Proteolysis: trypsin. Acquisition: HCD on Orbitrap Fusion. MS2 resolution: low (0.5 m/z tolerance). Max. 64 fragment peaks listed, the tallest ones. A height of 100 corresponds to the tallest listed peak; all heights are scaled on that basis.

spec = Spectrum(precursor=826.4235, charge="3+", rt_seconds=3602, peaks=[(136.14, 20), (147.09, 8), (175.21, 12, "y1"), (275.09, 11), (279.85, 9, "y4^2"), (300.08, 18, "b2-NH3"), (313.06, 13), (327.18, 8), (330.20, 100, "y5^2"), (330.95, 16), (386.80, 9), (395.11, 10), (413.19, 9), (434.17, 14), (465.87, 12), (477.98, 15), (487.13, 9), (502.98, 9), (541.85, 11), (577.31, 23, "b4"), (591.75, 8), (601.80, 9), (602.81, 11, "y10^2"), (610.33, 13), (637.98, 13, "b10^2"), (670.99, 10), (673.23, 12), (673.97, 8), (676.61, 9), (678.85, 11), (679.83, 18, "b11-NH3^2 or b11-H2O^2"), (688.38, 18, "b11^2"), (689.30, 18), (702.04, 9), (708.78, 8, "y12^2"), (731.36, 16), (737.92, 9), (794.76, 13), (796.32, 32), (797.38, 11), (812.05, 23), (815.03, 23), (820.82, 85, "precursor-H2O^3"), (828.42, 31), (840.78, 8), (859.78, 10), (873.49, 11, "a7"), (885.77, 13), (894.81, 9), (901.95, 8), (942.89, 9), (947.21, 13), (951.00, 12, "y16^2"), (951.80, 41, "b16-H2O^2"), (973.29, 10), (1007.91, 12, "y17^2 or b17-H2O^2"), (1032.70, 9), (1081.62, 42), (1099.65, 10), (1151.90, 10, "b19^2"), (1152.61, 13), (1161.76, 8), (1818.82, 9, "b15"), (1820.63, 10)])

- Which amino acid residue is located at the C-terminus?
  Arginine, i.e. R.

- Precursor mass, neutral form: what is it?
  Mass (neutral) 2476.249 Da, computed as (m/z − 1.00728) × 3.

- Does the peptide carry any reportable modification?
  Yes, this peptide carries carbamidomethylation on C1 and carbamidomethylation on C8.

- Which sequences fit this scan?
  C[Carbamidomethyl]RFLPNLC[Carbamidomethyl]NVTLQSDTLNRR - 0.99

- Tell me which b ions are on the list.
  b4, b10, b11, b15 and b19.

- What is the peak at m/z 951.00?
  m/z 951.00 is y16^2: the last 16 residues (PNLCNVTLQSDTLNRR), charge 2+.